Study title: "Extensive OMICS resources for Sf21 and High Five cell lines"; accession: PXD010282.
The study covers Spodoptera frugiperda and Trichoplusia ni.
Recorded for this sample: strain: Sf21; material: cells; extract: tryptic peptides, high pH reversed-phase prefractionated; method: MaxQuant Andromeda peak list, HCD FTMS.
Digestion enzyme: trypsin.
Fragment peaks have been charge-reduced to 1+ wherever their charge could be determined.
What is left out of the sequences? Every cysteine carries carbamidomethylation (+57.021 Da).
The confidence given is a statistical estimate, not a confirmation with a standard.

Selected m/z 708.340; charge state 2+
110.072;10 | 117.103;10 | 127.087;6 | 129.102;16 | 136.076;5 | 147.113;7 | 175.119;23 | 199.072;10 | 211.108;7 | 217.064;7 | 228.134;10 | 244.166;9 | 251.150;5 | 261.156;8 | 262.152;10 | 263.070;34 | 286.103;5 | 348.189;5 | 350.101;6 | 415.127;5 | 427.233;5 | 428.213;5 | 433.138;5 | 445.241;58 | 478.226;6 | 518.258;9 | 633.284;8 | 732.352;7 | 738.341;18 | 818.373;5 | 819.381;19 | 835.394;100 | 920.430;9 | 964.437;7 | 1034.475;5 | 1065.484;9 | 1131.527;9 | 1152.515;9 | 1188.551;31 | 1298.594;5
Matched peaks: 175.119 -> y1; 518.258 -> y4; 633.284 -> y5; 732.352 -> y6; 819.381 -> y7; 920.430 -> y8; 1034.475 -> y9; 1131.527 -> y10; 1188.551 -> y11; 228.134 -> b2; 1298.594 -> y12-H2O; 211.108 -> b2-NH3
First choice: VQGPNTSVDEVDR [0.99]
Molecular formula: C57H94N18O24; Theoretical neutral mass: 1414.6688 Da; Intensity explained: 27%; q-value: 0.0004; Measured neutral mass: 1414.665 Da